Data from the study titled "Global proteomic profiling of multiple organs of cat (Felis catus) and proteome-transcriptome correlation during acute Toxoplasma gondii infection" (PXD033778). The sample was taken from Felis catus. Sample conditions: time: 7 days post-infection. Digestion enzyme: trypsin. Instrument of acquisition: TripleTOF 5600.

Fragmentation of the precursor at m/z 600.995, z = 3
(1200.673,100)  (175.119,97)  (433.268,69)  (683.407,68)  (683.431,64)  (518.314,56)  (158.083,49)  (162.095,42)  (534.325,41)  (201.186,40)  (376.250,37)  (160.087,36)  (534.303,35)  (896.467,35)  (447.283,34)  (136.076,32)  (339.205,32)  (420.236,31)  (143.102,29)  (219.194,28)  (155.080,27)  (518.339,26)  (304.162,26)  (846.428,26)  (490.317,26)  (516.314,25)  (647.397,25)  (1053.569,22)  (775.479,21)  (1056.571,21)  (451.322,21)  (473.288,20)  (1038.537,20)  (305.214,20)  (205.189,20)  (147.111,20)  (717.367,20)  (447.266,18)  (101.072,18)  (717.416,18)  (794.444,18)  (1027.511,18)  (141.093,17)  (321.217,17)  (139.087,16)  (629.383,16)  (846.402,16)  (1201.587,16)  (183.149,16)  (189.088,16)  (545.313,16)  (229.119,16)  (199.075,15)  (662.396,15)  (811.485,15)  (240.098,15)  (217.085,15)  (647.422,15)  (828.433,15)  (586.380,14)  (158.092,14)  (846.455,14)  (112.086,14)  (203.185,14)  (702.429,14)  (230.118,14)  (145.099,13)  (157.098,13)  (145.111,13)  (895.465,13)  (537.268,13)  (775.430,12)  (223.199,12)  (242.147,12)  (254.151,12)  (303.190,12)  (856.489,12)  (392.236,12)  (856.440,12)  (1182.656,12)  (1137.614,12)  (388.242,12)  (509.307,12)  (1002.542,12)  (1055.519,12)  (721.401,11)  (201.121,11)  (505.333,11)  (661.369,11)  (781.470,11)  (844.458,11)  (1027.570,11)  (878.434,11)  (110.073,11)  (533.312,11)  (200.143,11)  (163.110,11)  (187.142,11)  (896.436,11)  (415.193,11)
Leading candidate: (itraq8)-AAAPSPGVEATLQER
Chance of being right: 99%
Modifications: an iTRAQ 8-plex tag on the N-terminus | Chemical formula: C70[13C]7H129N22[15N]O26 | Theoretical neutral mass: 1799.9684 Da | Intensity explained: 19% | Backbone bonds with an ion: 8 of 14 | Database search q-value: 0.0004 | Protein: C2 domain-containing protein (CC2D1A, A0ABI8ASV8) | Protein positions: 295-309 | Species: Felis catus | Measured neutral mass: 1799.963 Da
Fragment matches: 101.072 = imm. Q, 112.086 = imm. R-NH3, 158.092 = y1-NH3, 175.119 = y1, 304.162 = y2, 305.214 = intact tag, 376.250 = b1, 415.193 = y3-NH3, 447.283 = b2, 518.314 = b3, 545.313 = y4, 828.433 = y7-H2O, 846.428 = y7, 856.489 = b7, 1137.614 = b10-H2O